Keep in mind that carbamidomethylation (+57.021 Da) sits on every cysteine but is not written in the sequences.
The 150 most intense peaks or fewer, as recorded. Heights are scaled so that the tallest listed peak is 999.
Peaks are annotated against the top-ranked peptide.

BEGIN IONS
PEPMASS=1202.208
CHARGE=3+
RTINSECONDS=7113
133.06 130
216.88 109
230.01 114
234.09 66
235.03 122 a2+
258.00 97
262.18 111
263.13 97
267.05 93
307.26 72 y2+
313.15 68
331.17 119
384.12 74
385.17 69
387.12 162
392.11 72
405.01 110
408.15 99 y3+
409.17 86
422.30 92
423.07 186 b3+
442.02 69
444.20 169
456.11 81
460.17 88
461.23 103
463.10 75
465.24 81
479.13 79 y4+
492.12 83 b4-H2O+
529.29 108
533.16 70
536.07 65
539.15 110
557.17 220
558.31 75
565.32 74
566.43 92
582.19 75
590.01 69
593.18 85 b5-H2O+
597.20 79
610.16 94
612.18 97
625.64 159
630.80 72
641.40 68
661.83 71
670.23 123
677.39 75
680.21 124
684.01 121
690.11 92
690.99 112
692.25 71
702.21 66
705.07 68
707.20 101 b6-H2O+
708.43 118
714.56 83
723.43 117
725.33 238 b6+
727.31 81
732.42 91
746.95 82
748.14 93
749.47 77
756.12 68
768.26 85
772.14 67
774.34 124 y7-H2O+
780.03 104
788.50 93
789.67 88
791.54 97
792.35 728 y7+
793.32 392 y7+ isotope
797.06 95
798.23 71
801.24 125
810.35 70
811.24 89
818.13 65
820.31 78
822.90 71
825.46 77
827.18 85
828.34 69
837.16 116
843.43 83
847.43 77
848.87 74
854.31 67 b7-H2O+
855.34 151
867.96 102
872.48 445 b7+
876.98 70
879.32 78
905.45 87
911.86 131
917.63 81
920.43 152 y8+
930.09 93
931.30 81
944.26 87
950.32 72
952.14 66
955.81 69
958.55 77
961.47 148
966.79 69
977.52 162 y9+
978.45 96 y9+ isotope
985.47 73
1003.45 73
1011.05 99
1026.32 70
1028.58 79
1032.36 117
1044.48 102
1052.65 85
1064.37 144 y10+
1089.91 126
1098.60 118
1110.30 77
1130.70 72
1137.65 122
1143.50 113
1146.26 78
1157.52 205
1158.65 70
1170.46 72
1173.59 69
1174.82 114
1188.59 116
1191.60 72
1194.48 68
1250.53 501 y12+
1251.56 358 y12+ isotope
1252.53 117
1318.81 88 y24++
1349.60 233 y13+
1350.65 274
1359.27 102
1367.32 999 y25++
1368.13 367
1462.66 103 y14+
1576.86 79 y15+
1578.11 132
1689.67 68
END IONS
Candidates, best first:
1) FDCSTNFPCEGIIMENINLVGESGKPSEATCK: high
Mods: only the fixed ones | Molecular formula: C151H238N40O54S4 | Theoretical neutral mass: 3603.5990 Da | Share of listed intensity explained: 32% | Residues the ladder does not order: F1-C3, S4-N6, C9-I17, G21-E22, P26-E28, C31-K32

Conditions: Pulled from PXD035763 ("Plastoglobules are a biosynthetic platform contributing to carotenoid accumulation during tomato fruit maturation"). This one is from Solanum lycopersicum. Conditions of this sample: strain: Micro-Tom; material: fruit plastoglobules. Protease for the digest: trypsin. Note that the instrument was Orbitrap Exploris 480. The fragment scans are low resolution (about ±0.5 m/z).